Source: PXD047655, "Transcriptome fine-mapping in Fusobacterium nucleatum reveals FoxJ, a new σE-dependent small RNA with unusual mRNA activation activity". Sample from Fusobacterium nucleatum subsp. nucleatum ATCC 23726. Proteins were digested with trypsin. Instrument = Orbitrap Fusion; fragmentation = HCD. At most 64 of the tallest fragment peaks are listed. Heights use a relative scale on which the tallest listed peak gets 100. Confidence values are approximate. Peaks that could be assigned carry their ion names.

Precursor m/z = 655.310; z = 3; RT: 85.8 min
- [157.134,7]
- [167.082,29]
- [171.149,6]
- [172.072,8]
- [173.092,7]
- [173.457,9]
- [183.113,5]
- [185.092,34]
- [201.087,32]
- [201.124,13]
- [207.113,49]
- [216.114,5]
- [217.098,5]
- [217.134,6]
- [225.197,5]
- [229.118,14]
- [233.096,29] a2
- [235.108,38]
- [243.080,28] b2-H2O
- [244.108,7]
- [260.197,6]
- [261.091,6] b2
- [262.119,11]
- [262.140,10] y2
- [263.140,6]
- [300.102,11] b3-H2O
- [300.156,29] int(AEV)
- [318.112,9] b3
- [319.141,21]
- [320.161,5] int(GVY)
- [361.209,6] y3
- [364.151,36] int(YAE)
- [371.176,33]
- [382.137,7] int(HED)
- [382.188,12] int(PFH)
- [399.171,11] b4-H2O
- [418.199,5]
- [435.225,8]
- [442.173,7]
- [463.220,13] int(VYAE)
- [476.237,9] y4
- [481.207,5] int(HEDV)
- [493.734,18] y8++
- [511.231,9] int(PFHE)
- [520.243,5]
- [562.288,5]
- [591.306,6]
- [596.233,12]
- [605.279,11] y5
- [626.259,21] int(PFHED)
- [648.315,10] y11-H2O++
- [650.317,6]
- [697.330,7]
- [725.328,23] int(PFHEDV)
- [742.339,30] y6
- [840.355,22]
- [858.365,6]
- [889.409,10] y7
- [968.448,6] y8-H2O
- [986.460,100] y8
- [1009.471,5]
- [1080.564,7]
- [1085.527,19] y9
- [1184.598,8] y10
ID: EMGVYAEVVPFHEDVDK - 99%
Theoretical neutral mass: 1962.9033 Da | Intensity explained: 52% | Bonds covered: 11 of 16 | Measured neutral mass: 1962.908 Da | Residues the ladder does not order: E1-M2, V4-E7, D16-K17